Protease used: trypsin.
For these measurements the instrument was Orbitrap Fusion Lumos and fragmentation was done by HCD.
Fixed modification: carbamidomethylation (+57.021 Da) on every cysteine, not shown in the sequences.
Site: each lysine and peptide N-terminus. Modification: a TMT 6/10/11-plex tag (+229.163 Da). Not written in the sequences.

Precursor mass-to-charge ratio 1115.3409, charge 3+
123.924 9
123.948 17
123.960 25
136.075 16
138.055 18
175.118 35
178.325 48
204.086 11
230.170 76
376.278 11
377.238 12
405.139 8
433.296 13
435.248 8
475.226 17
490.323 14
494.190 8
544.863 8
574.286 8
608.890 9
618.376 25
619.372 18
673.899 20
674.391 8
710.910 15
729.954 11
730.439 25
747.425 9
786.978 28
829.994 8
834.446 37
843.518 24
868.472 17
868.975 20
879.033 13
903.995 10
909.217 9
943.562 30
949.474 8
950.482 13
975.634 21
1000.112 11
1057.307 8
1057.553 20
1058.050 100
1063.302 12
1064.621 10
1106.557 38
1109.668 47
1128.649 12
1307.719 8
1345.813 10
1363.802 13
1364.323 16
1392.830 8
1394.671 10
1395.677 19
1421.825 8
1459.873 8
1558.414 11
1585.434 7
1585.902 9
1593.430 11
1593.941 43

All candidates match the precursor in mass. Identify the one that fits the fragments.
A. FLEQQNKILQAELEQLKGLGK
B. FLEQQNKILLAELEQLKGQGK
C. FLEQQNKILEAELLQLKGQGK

B fits best. b and y ions matched: 10 for A, 23 for B and 17 for C.

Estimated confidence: confident
Fragment ions: 230.170 = whole tag, 376.278 = y1, 377.238 = b1, 433.296 = y2, 490.323 = b2, 544.863 = y6++, 608.890 = y7++, 618.376 = y4, 619.372 = b3, 673.899 = b7++, 729.954 = y9++, 730.439 = b8++, 747.425 = b4, 786.978 = b9++, 829.994 = y11++, 843.518 = b10++, 879.033 = b11++, 909.217 = y18+++, 943.562 = b12++, 975.634 = y5, 1000.112 = b13++, 1064.621 = b14++, 1109.668 = p-NH3+++, 1128.649 = b15++, 1345.813 = y8, 1459.873 = b8